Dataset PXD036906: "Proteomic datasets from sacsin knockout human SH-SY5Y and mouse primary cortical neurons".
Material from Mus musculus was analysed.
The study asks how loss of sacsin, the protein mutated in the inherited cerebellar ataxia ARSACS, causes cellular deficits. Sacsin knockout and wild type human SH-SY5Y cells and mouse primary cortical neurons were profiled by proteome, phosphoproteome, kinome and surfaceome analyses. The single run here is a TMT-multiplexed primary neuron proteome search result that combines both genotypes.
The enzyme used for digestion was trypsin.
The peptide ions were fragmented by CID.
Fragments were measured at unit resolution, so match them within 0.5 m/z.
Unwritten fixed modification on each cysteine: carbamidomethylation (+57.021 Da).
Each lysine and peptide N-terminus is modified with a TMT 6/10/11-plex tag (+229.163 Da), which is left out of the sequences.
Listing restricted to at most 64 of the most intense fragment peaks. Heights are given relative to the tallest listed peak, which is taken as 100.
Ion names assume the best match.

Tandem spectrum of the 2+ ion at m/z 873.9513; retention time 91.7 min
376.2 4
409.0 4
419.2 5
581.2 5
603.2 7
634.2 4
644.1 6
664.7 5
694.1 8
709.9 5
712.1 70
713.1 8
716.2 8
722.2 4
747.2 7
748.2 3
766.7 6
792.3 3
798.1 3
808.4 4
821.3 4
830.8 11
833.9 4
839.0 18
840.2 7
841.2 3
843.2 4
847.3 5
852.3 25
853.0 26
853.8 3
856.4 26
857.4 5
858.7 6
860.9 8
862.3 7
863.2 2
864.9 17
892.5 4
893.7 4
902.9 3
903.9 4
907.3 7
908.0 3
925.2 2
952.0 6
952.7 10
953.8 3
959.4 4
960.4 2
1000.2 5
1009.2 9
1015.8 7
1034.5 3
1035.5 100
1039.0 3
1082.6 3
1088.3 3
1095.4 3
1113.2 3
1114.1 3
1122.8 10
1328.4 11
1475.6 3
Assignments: 419.2 is y4; 712.1 is y7 +PPV; 1000.2 is y9 +CQ; 1113.2 is y10 +L; 634.2 is b3 +LYQ; 747.2 is b4 +L; 907.3 is b5 +C; 1035.5 is b6 +Q; 1328.4 is b9 +PPV; 694.1 is y7-H2O; 1095.4 is y10-H2O; 864.9 is prec-H2O++; 713.1 is y7 13C; 748.2 is b4 13C
Top candidate: LYQLCQPPVDGDL
How sure: 90%
Molecular formula: C75[13C]4H124N17[15N]O24S | Matched intensity: 44% | Bonds covered: 5 of 12 | Organism: Mus musculus